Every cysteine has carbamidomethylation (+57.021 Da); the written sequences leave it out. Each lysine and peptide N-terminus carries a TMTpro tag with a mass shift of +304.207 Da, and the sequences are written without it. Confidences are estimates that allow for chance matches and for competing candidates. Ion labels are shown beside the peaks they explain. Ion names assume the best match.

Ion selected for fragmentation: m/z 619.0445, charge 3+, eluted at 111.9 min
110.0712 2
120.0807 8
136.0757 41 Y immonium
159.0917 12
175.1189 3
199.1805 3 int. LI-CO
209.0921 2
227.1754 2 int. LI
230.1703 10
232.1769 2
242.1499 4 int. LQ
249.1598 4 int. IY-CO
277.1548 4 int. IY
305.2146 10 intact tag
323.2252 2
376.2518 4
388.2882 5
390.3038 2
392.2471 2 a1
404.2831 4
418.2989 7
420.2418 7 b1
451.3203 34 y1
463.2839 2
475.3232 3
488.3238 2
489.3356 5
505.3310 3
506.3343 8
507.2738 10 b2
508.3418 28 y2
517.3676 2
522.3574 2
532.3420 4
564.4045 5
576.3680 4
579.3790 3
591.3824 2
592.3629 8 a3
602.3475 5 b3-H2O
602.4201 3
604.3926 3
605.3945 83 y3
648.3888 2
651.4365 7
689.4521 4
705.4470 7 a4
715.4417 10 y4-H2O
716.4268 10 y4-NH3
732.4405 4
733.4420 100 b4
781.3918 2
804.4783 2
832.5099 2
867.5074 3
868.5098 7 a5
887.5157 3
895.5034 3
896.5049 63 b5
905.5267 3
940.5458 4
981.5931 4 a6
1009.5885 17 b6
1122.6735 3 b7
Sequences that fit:
- DSLIYLLQPGK [99%]
Modifications: only the fixed ones | Theoretical neutral mass: 1854.1112 Da | Mass error: +0.3 ppm | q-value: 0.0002 | Protein match: Thiamine pyrophosphokinase 1 (Tpk1, Q9R0M5) | Position in protein: 159-169 | Neutral mass: 1854.112 Da | Order taken from the database: none

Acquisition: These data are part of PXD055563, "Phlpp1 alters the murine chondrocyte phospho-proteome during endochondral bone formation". Sample origin: Mus musculus. Digestion enzyme: trypsin. Instrument: Orbitrap Fusion Lumos.